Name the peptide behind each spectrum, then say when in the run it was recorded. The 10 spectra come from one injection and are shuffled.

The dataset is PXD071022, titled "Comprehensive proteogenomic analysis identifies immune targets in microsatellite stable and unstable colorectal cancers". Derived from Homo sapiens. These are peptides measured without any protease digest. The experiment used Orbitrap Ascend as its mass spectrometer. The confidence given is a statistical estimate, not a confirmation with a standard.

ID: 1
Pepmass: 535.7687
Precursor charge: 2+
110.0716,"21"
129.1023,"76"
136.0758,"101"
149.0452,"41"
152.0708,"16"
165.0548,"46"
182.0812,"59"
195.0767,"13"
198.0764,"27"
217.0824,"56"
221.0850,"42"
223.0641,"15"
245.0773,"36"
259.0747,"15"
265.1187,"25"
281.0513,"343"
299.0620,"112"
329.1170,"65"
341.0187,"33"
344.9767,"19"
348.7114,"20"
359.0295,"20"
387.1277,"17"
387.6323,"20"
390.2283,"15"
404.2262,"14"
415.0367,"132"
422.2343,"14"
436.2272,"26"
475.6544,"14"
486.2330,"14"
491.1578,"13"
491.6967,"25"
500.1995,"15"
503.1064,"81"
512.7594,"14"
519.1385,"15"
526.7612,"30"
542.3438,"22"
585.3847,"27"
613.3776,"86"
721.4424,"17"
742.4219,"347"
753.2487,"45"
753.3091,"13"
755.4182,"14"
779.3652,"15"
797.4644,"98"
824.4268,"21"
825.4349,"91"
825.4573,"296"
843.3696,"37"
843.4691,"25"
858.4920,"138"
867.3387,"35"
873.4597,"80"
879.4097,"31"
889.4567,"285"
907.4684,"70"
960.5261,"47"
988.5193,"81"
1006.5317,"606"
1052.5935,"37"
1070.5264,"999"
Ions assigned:
1070.53 → precursor
742.42 → b7
825.46 → b8-CH4SO
889.46 → b8
136.08 → Imm-Y
613.38 → b6
907.47 → y8-CH4SO
329.12 → y2
182.08 → y1
843.37 → y7
526.76 → precursor-H2O^2
585.38 → a6
436.23 → b8-H2O^2
265.12 → y2-CH4SO
542.34 → b5
779.37 → y7-CH4SO
486.23 → y8^2
Interpretation: VKRSAAEM[Oxidation]Y (secure, 99%)
tR = 25.4 min

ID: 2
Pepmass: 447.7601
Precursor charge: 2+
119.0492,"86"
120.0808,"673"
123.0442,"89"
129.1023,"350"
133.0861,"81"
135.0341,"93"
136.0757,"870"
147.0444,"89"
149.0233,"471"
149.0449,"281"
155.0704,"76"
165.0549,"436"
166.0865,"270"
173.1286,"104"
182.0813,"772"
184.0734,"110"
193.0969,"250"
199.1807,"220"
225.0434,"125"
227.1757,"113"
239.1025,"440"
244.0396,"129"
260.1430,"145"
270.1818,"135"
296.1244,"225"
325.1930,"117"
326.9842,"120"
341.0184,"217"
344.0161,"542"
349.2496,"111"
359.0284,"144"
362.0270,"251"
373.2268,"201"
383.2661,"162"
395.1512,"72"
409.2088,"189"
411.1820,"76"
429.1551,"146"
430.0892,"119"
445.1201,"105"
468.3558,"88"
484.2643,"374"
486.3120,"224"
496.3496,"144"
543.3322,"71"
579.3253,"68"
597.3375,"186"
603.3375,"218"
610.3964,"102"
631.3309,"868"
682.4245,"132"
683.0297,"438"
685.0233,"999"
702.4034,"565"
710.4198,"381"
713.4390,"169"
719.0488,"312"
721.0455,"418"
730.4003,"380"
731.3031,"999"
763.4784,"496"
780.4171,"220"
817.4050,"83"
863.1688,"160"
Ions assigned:
136.08 → Imm-Y
182.08 → y1
763.48 → y7
239.10 → y2
296.12 → y3
486.31 → b4
373.23 → b3
409.21 → y4
713.44 → b7
260.14 → b2
468.36 → int. KILL
Interpretation: MKILLGGY (probable, 95%)
tR = 83.0 min

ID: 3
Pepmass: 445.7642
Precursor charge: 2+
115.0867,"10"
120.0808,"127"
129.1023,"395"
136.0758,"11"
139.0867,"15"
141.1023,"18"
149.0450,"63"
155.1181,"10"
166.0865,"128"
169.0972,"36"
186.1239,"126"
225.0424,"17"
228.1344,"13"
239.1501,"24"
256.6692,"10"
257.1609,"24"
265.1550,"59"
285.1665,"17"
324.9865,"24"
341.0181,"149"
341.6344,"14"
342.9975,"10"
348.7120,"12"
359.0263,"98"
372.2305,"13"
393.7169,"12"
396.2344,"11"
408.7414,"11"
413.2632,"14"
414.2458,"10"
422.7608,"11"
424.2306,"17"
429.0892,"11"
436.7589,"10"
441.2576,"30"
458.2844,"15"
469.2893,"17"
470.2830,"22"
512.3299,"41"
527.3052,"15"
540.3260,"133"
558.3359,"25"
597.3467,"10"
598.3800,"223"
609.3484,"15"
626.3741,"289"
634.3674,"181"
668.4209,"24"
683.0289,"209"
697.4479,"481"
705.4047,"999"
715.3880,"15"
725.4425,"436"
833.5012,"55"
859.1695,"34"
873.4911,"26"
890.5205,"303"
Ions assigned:
705.40 → y7
697.45 → a8
725.44 → b8
890.52 → precursor
626.37 → b7
598.38 → a7
634.37 → y6
166.09 → y1
120.08 → Imm-F
186.12 → b2
265.16 → y2
833.50 → y8
169.10 → b2-NH3
257.16 → b3
239.15 → b3-H2O
470.28 → b5
285.17 → int. AGR
527.31 → b6
609.35 → b7-NH3
413.26 → int. KAGR
408.74 → y8-NH3^2
436.76 → precursor-H2O^2
Interpretation: GKAGRGVVF (secure, 99%)
tR = 36.1 min

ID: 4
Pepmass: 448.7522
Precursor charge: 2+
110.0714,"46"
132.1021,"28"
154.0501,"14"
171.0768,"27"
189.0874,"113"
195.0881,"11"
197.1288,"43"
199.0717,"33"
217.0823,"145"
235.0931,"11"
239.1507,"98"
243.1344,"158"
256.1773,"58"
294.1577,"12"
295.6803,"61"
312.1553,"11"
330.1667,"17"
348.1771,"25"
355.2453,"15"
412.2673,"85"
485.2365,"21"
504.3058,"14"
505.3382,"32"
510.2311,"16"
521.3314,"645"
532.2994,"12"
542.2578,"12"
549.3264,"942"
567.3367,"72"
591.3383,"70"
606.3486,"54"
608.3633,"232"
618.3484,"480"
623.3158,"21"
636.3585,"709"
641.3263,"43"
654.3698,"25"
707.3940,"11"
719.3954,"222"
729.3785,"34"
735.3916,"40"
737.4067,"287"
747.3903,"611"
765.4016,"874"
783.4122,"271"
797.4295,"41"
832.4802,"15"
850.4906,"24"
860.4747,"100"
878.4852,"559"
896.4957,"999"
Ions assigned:
896.50 → precursor
549.33 → b5
765.40 → b7
636.36 → b6
521.33 → a5
747.39 → b7-H2O
618.35 → b6-H2O
737.41 → a7
608.36 → a6
243.13 → y2-H2O
217.08 → int. SE
189.09 → int. SE-CO
239.15 → b2-NH3
412.27 → b4
256.18 → b2
110.07 → Imm-H
641.33 → y6
797.43 → y7
199.07 → int. SE-H2O
132.10 → y1
348.18 → y3
485.24 → y4
623.32 → y6-H2O
330.17 → y3-H2O
355.25 → b3
532.30 → b5-NH3
542.26 → y5
294.16 → int. VGH
195.09 → int. GH
Interpretation: VRVGHSEL (secure, 99%)
tR = 28.5 min

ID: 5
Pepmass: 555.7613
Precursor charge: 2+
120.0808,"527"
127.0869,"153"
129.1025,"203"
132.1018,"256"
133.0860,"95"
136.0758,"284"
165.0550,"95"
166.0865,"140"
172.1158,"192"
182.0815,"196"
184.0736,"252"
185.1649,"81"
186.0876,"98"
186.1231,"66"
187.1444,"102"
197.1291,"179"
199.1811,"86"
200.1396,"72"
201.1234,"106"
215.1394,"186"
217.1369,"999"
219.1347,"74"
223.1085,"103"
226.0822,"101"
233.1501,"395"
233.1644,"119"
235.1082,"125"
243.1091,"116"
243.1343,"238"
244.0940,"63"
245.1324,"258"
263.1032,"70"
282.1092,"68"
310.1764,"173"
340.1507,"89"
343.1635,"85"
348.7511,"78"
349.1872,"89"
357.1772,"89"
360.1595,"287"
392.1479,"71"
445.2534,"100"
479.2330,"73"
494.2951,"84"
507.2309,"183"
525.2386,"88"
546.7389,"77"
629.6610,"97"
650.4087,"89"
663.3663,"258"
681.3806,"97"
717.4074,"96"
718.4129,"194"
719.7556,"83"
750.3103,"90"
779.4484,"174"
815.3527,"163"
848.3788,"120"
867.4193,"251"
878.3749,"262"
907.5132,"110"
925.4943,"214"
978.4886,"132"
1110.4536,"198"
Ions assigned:
217.14 → a2
120.08 → Imm-F
233.15 → y2
360.16 → b3
878.37 → b7
245.13 → b2
132.10 → y1
215.14 → y2-H2O
507.23 → b4
848.38 → y7-H2O
750.31 → b6
479.23 → a4
392.15 → int. DFE
Interpretation: MLDFENQTL (secure, 99%)
tR = 94.4 min

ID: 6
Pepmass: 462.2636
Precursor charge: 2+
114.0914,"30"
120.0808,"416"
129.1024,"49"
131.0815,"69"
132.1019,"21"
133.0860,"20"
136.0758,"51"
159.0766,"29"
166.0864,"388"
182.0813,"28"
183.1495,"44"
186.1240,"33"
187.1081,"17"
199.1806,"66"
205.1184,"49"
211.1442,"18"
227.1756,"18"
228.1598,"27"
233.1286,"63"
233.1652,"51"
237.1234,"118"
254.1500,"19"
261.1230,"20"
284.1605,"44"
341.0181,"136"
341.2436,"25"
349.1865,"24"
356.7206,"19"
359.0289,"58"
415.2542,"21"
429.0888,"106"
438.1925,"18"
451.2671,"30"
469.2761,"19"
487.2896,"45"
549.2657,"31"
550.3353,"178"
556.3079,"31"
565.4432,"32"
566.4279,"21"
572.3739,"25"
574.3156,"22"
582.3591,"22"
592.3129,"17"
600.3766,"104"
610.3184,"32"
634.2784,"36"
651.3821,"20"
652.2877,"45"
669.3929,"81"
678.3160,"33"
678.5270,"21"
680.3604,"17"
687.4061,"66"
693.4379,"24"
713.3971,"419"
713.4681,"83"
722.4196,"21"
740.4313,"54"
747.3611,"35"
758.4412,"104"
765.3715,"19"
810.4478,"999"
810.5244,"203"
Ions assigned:
120.08 → Imm-F
166.09 → y1
237.12 → y2
600.38 → b6
758.44 → b8
669.39 → b7-H2O
687.41 → b7
740.43 → b8-H2O
487.29 → b5
186.12 → b2
572.37 → a6
582.36 → b6-H2O
415.25 → int. STLL
469.28 → b5-H2O
Interpretation: GKSTLLSAF (secure, 99%)
tR = 83.2 min

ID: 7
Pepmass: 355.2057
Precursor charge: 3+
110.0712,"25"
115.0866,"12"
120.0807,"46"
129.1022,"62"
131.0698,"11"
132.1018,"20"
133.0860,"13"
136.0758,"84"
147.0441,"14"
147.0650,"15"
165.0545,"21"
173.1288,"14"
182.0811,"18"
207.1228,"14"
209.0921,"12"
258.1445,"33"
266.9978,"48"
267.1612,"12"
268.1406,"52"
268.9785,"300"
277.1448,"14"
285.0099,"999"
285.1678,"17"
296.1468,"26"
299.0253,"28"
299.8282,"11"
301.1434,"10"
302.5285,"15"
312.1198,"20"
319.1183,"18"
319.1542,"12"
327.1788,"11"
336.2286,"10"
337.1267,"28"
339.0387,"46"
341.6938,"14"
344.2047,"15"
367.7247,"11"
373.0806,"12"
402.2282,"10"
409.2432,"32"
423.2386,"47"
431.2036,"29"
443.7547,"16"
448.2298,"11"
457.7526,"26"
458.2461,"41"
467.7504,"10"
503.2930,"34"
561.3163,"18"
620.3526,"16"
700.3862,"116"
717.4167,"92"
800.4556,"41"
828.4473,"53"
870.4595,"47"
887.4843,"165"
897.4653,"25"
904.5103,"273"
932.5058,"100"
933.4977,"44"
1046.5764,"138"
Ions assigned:
904.51 → a7
700.39 → b5-NH3
932.51 → b7
717.42 → b5
136.08 → Imm-Y
828.45 → b6-NH3
268.14 → b2-NH3
423.24 → b6^2
458.25 → b7-NH3^2
503.29 → y4
431.20 → b3-NH3
457.75 → b7-H2O^2
132.10 → y1
561.32 → b4
285.17 → b2
448.23 → b3
Interpretation: QRYLRQSL (secure, 99%)
tR = 39.2 min

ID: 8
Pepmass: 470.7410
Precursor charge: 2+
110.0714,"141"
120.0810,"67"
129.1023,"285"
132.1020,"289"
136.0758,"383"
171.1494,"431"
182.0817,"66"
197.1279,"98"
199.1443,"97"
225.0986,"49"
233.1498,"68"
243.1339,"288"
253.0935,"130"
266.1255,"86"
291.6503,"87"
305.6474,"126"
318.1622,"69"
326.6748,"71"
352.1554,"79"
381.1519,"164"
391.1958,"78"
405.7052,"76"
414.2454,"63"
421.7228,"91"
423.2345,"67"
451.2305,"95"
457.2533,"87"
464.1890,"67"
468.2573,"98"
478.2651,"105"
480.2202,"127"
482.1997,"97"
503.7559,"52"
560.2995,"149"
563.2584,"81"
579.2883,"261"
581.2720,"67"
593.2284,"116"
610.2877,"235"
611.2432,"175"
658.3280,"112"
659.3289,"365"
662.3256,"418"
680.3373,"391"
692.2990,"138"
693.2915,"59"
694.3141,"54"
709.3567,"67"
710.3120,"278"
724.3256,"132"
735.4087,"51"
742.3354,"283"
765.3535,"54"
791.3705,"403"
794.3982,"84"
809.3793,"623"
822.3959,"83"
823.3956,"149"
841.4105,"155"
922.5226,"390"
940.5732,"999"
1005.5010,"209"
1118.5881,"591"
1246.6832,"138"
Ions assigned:
809.38 → b7
171.15 → a2
662.33 → b6-H2O
791.37 → b7-H2O
680.34 → b6
132.10 → y1
243.13 → y2-H2O
742.34 → y6
579.29 → b5
610.29 → y5-NH3
381.15 → int. DHQ
841.41 → y7
823.40 → y7-H2O
110.07 → Imm-H
724.33 → y6-H2O
480.22 → int. VDHQ
305.65 → y5-NH3^2
482.20 → int. DHQT
199.14 → b2
451.23 → b4
423.23 → a4
Interpretation: VVDHQTEL (secure, 99%)
tR = 30.1 min

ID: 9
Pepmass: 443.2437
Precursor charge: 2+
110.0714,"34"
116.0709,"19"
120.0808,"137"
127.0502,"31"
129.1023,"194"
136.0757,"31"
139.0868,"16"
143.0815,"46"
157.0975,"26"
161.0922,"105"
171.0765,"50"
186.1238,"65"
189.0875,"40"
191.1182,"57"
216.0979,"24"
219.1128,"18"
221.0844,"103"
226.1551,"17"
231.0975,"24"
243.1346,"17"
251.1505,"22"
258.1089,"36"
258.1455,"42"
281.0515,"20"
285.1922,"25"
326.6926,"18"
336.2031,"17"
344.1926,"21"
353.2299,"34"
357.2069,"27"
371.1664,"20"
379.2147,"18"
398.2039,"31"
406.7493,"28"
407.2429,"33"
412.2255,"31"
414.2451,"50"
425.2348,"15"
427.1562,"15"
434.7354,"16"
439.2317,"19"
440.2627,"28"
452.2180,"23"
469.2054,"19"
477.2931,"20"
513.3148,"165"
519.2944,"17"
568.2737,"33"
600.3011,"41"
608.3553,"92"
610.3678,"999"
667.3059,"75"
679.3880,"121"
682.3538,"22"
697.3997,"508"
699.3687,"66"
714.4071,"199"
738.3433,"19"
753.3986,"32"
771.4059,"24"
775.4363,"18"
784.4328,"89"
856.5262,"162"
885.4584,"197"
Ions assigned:
610.37 → y6
697.40 → y7
513.31 → y5
679.39 → y7-H2O
161.09 → y2
784.43 → y8
414.25 → y4
171.08 → b2-H2O
143.08 → y2-H2O
258.15 → y3
189.09 → b2
258.11 → b3-H2O
353.23 → int. PVR
440.26 → int. SPVR
Interpretation: TSSPVRPAA (secure, 99%)
tR = 20.4 min

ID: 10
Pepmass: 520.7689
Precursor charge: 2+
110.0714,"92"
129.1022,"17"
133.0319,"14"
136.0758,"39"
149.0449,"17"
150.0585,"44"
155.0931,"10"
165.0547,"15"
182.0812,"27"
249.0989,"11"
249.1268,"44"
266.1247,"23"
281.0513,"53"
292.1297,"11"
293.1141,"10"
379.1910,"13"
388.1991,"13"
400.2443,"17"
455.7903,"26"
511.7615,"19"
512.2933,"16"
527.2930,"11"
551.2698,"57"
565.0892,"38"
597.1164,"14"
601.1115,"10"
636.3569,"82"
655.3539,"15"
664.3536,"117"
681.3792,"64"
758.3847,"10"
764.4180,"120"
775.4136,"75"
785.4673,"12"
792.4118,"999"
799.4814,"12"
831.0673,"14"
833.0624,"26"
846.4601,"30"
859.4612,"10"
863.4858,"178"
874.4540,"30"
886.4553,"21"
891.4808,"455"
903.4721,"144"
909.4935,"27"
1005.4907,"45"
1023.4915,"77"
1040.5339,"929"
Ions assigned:
792.41 → b6
1040.53 → precursor
891.48 → b7
863.49 → a7
903.47 → y7
764.42 → a6
664.35 → b5
110.07 → Imm-H
636.36 → a5
775.41 → y6
551.27 → b4
249.13 → y2
150.06 → y1
874.45 → b7-NH3
266.12 → b2
511.76 → precursor-H2O^2
388.20 → b6-NH3^2
249.10 → b2-NH3
527.29 → int. QREI
758.38 → y6-NH3
Interpretation: HQREIQVM (secure, 99%)
tR = 34.4 min